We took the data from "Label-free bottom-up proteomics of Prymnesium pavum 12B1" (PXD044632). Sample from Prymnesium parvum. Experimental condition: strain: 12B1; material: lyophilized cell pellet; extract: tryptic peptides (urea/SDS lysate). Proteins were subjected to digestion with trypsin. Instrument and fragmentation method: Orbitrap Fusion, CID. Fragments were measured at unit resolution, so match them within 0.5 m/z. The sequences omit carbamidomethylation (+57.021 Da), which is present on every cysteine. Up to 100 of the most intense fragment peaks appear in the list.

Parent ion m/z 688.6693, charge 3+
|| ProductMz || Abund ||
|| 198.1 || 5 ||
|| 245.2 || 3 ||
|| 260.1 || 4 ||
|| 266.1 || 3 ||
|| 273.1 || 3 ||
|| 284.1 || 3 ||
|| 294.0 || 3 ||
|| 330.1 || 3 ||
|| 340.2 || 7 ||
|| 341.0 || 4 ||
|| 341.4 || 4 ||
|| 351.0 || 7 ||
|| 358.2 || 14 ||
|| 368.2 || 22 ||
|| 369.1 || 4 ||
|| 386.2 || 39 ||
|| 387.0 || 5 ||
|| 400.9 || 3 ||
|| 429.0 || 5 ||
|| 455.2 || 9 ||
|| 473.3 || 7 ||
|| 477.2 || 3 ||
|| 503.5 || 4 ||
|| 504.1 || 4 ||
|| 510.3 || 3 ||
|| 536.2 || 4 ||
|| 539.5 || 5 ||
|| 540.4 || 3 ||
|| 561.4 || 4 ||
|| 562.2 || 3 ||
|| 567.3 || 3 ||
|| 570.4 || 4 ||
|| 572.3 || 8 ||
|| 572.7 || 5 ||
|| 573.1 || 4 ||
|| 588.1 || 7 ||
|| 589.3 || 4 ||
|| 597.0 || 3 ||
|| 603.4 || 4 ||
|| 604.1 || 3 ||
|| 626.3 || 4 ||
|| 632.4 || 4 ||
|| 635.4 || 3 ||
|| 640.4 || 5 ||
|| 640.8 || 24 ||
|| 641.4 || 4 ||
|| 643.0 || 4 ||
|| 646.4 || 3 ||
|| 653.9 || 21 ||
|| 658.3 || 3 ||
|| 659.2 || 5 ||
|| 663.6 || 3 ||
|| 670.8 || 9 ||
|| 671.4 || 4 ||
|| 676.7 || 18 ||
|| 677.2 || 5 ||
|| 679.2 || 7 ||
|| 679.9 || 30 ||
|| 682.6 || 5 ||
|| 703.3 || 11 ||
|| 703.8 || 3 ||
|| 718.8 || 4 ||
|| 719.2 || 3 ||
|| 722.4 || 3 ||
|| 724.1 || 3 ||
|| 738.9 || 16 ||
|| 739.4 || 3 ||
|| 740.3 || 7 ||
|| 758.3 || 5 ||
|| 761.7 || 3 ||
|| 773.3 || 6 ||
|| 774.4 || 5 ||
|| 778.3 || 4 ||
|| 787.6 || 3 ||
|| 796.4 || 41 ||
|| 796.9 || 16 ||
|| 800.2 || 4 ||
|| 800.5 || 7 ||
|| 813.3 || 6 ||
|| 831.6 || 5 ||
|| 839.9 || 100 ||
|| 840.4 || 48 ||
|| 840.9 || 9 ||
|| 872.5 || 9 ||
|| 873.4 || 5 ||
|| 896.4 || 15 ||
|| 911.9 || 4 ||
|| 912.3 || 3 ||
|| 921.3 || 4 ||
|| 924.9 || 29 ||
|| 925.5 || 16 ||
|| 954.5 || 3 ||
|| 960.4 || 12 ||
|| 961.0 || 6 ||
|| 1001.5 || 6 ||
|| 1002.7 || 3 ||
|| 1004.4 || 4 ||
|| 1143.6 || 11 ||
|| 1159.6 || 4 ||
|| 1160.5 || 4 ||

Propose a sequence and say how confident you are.
1) GSAGLSDAVYPFVGGDVHSTK, very strong

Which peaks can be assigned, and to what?
b4 (273.1), a5 (358.2), b5-H2O (368.2), b5-H2O iso1 (369.1), b5 (386.2), b5 iso1 (387.0), b6-H2O or y4-NH3 (455.2), b6 (473.3), y11²⁺ (572.3), b7 (588.1), y19³⁺ (640.8), y12²⁺ (653.9), b8 (659.2), y13²⁺ (703.3), y14²⁺ (738.9), b9 (758.3), y15²⁺ (796.4), y16²⁺ (839.9), y17²⁺ (896.4), b10 (921.3), y18²⁺ (924.9), y19²⁺ (960.4), y11 (1143.6)

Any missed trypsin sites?
The peptide contains none.

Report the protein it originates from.
Vacuolar protein sorting-associated protein 45 (AB1Y20_012903, A0AB34IJQ6), residues 609 to 629.

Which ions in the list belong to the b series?
b4, b5, b6, b7, b8, b9 and b10.